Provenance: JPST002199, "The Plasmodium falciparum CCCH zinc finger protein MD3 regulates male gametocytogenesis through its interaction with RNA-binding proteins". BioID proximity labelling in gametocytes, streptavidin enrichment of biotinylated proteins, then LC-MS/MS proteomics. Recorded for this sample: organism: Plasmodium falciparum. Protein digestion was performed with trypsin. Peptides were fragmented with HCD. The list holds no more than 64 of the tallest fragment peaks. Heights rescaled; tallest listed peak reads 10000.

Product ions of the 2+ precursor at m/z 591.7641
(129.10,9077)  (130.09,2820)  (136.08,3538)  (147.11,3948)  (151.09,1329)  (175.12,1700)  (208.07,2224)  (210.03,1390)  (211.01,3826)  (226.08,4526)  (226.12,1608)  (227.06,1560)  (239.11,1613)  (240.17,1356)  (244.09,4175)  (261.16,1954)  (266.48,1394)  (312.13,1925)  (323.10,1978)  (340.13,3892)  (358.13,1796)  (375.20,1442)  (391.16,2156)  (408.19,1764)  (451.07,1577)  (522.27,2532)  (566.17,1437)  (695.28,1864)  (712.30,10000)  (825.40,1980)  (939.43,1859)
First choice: ENNISCFNNK
Match confidence: 0.99
Elemental formula: C48H75N15O18S | Explained intensity: 63% | Bonds covered: 7 of 9 | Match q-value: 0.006 | Measured neutral mass: 1181.514 Da | Order not fixed by the main ion series: E1-N2, S5-C6
Peak annotations:
(129.10,9077)[y_1-H2O]  (130.09,2820)[y_1-NH3]  (136.08,3538)[unassigned]  (147.11,3948)[y_1]  (151.09,1329)[unassigned]  (175.12,1700)[unassigned]  (208.07,2224)[unassigned]  (210.03,1390)[unassigned]  (211.01,3826)[unassigned]  (226.08,4526)[b_2-H2O]  (226.12,1608)[unassigned]  (227.06,1560)[b_2-NH3]  (239.11,1613)[unassigned]  (240.17,1356)[unassigned]  (244.09,4175)[b_2]  (261.16,1954)[y_2]  (266.48,1394)[unassigned]  (312.13,1925)[unassigned]  (323.10,1978)[unassigned]  (340.13,3892)[b_3-H2O]  (358.13,1796)[b_3]  (375.20,1442)[y_3]  (391.16,2156)[unassigned]  (408.19,1764)[unassigned]  (451.07,1577)[unassigned]  (522.27,2532)[y_4]  (566.17,1437)[unassigned]  (695.28,1864)[y_6-NH3]  (712.30,10000)[y_6]  (825.40,1980)[y_7]  (939.43,1859)[y_8]